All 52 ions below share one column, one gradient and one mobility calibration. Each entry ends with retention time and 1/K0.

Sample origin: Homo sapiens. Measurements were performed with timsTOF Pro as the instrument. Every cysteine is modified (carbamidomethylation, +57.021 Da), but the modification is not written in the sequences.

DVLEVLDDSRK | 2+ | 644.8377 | 53.2 min | 0.978
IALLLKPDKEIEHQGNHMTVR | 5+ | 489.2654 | 44.0 min | 0.835
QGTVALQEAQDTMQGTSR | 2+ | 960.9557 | 45.8 min | 1.136
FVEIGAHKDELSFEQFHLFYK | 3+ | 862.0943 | 73.9 min | 1.081
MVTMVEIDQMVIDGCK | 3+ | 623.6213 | 86.2 min | 0.905
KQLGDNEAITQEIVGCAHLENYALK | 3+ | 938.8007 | 68.6 min | 1.045
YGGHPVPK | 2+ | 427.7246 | 4.7 min | 0.781
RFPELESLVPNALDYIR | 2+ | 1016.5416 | 93.4 min | 1.204
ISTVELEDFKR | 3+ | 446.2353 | 45.8 min | 0.775
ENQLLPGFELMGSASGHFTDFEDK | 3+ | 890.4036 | 89.5 min | 0.992
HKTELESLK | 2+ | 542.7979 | 14.0 min | 0.902
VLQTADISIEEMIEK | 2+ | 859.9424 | 77.3 min | 1.116
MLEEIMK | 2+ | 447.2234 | 44.9 min | 0.824
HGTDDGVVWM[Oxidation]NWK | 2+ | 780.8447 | 48.4 min | 1.028
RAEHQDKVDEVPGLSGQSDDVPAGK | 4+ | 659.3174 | 35.6 min | 0.901
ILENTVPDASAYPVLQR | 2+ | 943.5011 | 65.3 min | 1.155
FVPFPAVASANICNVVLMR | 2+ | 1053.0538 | 98.4 min | 1.231
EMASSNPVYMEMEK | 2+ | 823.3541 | 51.1 min | 1.056
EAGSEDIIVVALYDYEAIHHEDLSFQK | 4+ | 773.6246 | 97.1 min | 0.990
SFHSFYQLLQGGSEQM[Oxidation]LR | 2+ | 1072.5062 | 69.6 min | 1.210
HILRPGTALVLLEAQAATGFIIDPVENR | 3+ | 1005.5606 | 100.1 min | 1.086
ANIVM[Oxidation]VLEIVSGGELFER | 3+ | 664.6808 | 107.9 min | 0.957
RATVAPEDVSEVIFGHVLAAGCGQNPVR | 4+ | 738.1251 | 81.0 min | 1.000
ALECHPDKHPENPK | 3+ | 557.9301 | 13.3 min | 0.872
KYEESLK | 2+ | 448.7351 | 8.2 min | 0.829
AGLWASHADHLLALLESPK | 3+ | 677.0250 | 79.6 min | 0.951
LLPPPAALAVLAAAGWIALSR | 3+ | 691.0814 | 114.7 min | 1.057
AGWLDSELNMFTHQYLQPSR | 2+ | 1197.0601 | 93.7 min | 1.349
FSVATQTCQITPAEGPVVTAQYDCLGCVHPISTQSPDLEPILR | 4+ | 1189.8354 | 88.1 min | 1.222
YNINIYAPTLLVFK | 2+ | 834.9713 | 95.4 min | 1.107
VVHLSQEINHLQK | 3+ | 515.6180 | 32.6 min | 0.834
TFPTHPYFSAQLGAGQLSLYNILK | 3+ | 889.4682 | 93.1 min | 1.036
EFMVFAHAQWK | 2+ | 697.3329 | 59.9 min | 1.022
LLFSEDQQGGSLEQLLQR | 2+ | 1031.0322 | 84.6 min | 1.209
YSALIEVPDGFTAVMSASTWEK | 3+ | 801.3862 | 100.5 min | 1.043
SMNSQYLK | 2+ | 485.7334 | 25.2 min | 0.835
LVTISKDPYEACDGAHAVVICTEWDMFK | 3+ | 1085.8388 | 78.4 min | 1.135
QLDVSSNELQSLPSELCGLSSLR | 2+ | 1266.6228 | 91.8 min | 1.328
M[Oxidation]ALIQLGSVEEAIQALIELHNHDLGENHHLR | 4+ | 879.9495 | 100.1 min | 1.063
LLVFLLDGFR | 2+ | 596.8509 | 99.2 min | 0.927
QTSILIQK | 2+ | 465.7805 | 31.7 min | 0.828
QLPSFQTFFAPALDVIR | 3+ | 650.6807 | 106.2 min | 0.919
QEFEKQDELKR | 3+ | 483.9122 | 20.1 min | 0.779
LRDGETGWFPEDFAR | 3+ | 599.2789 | 63.6 min | 0.895
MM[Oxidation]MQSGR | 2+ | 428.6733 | 6.9 min | 0.770
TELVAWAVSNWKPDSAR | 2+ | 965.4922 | 70.9 min | 1.209
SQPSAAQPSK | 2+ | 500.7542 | 4.0 min | 0.803
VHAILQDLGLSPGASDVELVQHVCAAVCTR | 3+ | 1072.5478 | 86.0 min | 1.262
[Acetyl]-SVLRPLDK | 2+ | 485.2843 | 44.8 min | 0.817
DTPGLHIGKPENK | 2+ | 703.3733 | 27.3 min | 1.007
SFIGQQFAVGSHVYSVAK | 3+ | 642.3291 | 61.0 min | 0.931
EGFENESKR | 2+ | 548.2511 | 7.0 min | 0.859